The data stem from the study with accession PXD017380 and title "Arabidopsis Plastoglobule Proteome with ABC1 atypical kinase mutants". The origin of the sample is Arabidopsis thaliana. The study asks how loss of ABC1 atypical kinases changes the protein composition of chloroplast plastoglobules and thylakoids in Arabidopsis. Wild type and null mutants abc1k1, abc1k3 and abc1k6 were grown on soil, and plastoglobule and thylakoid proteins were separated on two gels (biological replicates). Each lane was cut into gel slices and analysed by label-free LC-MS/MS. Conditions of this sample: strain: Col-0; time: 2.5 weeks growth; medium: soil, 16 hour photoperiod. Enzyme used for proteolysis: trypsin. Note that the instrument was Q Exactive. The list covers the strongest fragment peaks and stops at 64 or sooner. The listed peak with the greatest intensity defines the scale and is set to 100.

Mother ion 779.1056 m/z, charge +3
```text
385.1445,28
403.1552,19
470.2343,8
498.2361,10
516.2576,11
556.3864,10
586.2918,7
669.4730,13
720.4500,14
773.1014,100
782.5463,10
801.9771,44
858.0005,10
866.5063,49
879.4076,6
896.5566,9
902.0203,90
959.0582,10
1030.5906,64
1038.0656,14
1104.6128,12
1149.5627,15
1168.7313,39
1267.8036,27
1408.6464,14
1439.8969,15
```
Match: QFGSLAEYTAVEEKLLALKPK (prob. 99%)
Chemical formula: C108H175N25O32; Monoisotopic mass: 2334.2835 Da; Precursor mass error: +4.9 ppm; Bond coverage: 10 of 20; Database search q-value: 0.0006; Measured neutral mass: 2334.295 Da; Order taken from the database: Q1-F2, G3-L5, T9-A10, E12-K14, A17-K21
Assigned peaks:
| m/z | ion |
|---|---|
| 403.1552 | b4-17 |
| 556.3864 | y5 |
| 586.2918 | b6-18 |
| 669.4730 | y6 |
| 720.4500 | y13^2 |
| 773.1014 | parent-18^3 |
| 782.5463 | y7 |
| 801.9771 | y14^2 |
| 858.0005 | y15-17^2 |
| 866.5063 | y15^2 |
| 902.0203 | y16^2 |
| 1030.5906 | y19^2 |
| 1038.0656 | b19-17^2 |
| 1149.5627 | b11-18 |
| 1168.7313 | y10 |
| 1267.8036 | y11 |
| 1408.6464 | b13-17 |
| 1439.8969 | y13 |